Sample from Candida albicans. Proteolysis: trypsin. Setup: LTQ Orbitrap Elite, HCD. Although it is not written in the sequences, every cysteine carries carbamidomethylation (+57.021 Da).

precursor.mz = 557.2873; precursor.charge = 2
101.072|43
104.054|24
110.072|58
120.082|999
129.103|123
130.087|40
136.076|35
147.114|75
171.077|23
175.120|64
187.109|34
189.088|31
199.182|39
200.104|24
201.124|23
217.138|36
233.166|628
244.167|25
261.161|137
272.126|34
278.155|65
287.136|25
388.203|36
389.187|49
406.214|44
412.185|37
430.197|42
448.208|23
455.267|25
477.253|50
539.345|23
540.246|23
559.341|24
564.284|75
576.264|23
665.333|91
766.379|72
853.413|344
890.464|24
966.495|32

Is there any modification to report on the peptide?
No, there is none to report.

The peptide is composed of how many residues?
Its length is 10 residues.

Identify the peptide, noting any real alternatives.
* FLSTTSAQMK | near certain

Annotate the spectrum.
101.072 is Imm-Q; 104.054 is Imm-M; 120.082 is Imm-F; 129.103 is y(1)-H2O; 130.087 is y(1)-NH3; 147.114 is y(1); 171.077 is int ST-H2O; 189.088 is int ST; 200.104 is int AQ; 201.124 is int LS; 233.166 is a(2); 261.161 is b(2); 278.155 is y(2); 287.136 is int SAQ; 388.203 is y(3)-H2O; 389.187 is y(3)-NH3; 406.214 is y(3); 477.253 is y(4); 564.284 is y(5); 665.333 is y(6); 766.379 is y(7); 853.413 is y(8); 966.495 is y(9)

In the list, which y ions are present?
y1, y2, y3, y4, y5, y6, y7, y8 and y9.

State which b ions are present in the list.
b2.